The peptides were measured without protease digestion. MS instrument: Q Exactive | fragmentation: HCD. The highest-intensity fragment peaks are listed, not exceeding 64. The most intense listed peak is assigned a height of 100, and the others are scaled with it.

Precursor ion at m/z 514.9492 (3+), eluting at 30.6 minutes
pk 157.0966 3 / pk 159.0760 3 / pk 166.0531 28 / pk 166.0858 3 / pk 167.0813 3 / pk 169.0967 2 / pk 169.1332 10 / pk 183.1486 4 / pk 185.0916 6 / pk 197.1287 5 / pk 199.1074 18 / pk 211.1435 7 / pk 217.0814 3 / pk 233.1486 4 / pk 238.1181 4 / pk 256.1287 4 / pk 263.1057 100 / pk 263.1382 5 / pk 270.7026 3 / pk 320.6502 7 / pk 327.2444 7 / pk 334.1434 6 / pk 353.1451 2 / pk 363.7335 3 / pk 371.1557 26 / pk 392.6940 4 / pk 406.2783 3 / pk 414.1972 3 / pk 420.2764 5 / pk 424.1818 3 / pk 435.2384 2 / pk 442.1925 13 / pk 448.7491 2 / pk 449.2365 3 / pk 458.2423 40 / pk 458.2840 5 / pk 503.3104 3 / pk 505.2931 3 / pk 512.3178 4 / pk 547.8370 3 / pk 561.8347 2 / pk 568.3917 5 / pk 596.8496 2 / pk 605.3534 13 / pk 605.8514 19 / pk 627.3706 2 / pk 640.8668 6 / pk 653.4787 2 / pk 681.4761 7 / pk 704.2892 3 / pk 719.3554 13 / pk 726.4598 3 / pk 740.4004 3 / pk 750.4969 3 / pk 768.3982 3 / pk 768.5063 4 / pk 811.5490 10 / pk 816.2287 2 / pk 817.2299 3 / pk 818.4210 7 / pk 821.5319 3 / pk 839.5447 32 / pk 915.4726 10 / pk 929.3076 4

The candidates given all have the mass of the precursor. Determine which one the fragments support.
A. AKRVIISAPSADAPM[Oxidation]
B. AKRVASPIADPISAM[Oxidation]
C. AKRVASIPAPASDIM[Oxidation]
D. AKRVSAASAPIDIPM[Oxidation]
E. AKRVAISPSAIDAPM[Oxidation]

AKRVIISAPSADAPM[Oxidation], choice A. Number of matched b and y ions: 13 for A, 2 for B, 3 for C, 3 for D and 8 for E.

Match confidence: 99%
Fragment matches:
166.0531	y(1)
263.1057	y(2)
334.1434	y(3)
704.2892	y(7)
568.3917	b(5)
681.4761	b(6)
768.5063	b(7)
839.5447	b(8)
420.2764	b(8) 2+
512.3178	b(10) 2+
547.8370	b(11) 2+
605.3534	b(12) 2+
640.8668	b(13) 2+
199.1074	y(2)-CH4SO
750.4969	b(7)-H2O
821.5319	b(8)-H2O
503.3104	b(10)-H2O 2+
653.4787	a(6)
811.5490	a(8)
157.0966	int(PS-CO)
159.0760	int(SA)
167.0813	int(PS-H2O)
169.0967	int(AP)
185.0916	int(PS)
238.1181	int(SAP-H2O)
256.1287	int(SAP)
371.1557	int(PSAD)
442.1925	int(PSADA)
605.8514	b(12) 2+ iso1